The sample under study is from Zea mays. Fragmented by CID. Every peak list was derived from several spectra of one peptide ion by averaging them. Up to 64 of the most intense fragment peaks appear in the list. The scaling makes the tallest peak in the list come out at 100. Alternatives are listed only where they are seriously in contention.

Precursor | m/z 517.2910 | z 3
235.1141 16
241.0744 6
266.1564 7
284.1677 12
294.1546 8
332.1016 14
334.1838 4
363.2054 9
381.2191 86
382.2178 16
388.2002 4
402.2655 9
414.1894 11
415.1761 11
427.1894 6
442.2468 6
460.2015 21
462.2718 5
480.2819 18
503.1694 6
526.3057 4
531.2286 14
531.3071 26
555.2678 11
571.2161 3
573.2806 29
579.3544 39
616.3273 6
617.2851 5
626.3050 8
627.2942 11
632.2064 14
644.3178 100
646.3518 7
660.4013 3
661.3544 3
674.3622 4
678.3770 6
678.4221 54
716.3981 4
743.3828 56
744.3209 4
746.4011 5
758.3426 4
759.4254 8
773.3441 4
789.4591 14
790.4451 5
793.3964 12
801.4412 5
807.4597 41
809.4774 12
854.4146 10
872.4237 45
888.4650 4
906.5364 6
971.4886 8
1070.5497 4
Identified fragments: 284.1677 is y2 +HK, 381.2191 is y3 +P, 480.2819 is y4 +V, 579.3544 is y5 +V, 678.4221 is y6 +V, 807.4597 is y7 +E, 906.5364 is y8 +V, 460.2015 is b4, 573.2806 is b5 +L, 644.3178 is b6 +A, 743.3828 is b7 +V, 872.4237 is b8 +E, 971.4886 is b9 +V, 1070.5497 is b10 +V, 266.1564 is y2-H2O, 363.2054 is y3-H2O, 462.2718 is y4-H2O, 789.4591 is y7-H2O, 790.4451 is y7-NH3, 555.2678 is b5-H2O, 626.3050 is b6-H2O, 627.2942 is b6-NH3, 854.4146 is b8-H2O, 616.3273 is a6, 235.1141 is int. PH, 332.1016 is int. TDD, 334.1838 is int. VPH, 415.1761 is int. DDLA, 382.2178 is y3 13C
Sequence: KTDDLAVEVVVPHK
Confidence in the match: very high, 99%
PTMs: none
Monoisotopic mass: 1548.8512 Da